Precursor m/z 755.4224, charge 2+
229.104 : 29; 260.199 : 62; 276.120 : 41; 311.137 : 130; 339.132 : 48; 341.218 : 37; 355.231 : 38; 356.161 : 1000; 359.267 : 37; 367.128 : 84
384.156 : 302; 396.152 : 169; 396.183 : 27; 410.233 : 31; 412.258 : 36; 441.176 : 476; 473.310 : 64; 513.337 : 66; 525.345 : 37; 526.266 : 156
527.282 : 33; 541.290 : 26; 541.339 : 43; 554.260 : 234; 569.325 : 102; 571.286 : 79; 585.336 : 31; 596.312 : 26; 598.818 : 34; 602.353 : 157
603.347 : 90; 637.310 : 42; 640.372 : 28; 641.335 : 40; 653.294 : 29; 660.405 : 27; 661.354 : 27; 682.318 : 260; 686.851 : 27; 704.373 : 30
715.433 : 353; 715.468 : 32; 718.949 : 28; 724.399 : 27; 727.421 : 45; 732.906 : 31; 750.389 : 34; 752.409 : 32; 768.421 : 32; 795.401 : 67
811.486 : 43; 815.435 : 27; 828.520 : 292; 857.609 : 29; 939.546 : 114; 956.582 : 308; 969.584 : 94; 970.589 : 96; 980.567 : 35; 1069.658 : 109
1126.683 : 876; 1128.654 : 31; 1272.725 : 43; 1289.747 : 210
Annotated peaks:
m/z 260.199: y2 +IK
m/z 359.267: y3 +V
m/z 473.310: y4 +N
m/z 602.353: y5 +E
m/z 715.433: y6 +L
m/z 828.520: y7 +I
m/z 956.582: y8 +Q
m/z 1069.658: y9 +L
m/z 1126.683: y10 +G
m/z 1289.747: y11 +Y
m/z 384.156: b2 +(cam)-YY
m/z 441.176: b3 +G
m/z 554.260: b4 +L
m/z 682.318: b5 +Q
m/z 795.401: b6 +I
m/z 811.486: y7-NH3
m/z 939.546: y8-NH3
m/z 1272.725: y11-NH3
m/z 356.161: a2
m/z 526.266: a4
m/z 355.231: int(LQI)
m/z 412.258: int(GLQI)
Best hit: (cam)-YYGLQILENVIK [strong]
Calculated monoisotopic mass: 1508.8239 Da | Bond coverage: 10 of 11 | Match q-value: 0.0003 | From protein: Exportin-1 (XPO1, O14980) | Position in protein: 77-88 | Observed mass: 1508.830 Da

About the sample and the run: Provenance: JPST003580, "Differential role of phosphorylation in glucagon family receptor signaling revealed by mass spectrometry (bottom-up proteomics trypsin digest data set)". In terms of species, the sample is from Homo sapiens. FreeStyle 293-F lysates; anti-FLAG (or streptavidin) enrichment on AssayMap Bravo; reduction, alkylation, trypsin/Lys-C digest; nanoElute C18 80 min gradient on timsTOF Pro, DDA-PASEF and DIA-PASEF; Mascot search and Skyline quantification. Sample conditions: strain: FreeStyle 293-F; material: cells; treatment: glucagon (1-29); dose: 1 µM; time: 10 min. The proteins were cleaved with trypsin.